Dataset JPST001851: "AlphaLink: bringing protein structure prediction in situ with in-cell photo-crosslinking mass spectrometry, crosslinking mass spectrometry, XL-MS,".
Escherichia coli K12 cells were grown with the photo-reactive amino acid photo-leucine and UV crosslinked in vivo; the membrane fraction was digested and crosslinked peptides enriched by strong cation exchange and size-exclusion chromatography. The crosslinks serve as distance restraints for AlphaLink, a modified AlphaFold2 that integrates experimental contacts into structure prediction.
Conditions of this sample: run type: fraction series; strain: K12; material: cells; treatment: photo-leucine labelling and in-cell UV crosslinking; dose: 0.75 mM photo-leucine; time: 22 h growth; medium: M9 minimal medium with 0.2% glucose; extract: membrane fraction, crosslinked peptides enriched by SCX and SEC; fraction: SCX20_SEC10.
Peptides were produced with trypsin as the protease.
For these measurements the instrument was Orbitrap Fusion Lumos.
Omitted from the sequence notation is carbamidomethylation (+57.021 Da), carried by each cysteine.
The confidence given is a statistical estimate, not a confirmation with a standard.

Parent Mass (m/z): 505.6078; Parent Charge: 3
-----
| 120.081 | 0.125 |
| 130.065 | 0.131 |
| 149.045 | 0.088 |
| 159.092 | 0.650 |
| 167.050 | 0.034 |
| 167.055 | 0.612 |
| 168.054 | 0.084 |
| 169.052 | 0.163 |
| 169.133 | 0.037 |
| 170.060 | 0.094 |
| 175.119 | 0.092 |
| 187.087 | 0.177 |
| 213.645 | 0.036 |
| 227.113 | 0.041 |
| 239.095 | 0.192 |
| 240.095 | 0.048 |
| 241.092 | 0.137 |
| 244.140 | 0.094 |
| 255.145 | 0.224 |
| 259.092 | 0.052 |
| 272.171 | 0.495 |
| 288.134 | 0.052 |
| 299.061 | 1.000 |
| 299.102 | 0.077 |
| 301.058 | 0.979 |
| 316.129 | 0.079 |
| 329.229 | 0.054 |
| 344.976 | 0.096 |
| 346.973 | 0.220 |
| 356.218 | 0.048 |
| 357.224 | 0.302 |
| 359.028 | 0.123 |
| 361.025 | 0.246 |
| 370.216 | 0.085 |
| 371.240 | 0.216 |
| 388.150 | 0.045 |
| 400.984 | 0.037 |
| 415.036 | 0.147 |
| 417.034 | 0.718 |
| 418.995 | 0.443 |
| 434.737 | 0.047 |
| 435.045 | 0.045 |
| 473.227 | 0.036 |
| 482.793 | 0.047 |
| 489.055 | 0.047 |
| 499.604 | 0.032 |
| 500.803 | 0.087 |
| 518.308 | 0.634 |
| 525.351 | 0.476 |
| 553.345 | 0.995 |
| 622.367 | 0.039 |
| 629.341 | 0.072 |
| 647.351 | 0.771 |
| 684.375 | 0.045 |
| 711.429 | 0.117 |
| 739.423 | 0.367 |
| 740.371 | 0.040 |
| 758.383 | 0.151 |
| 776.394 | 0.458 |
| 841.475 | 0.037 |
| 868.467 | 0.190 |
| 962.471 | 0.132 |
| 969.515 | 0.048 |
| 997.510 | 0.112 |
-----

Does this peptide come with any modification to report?
No reportable modification.

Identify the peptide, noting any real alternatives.
SRIPVWEEFVPR
Confidence in the match: 0.99
Other possibilities: none found

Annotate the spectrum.
b5 = 553.345; y5 = 647.351; immonium W = 159.092; y4 = 518.308; y2 = 272.171; a5 = 525.351; y6 = 776.394; b6 = 739.423; b3 = 357.224; y2-NH3 = 255.145; y3 = 371.240; b7 = 868.467; y6-H2O = 758.383; y7 = 962.471; immonium F = 120.081; a6 = 711.429; b8 = 997.510; b2 = 244.140; y1 = 175.119; b6++ = 370.216; int(WE) = 316.129; y5-H2O = 629.341; a3 = 329.229; int(WE-CO) = 288.134; int(EE) = 259.092; a8 = 969.515; b7++ = 434.737; b2-NH3 = 227.113; y7-NH3++ = 473.227; precursor-H2O+++ = 499.604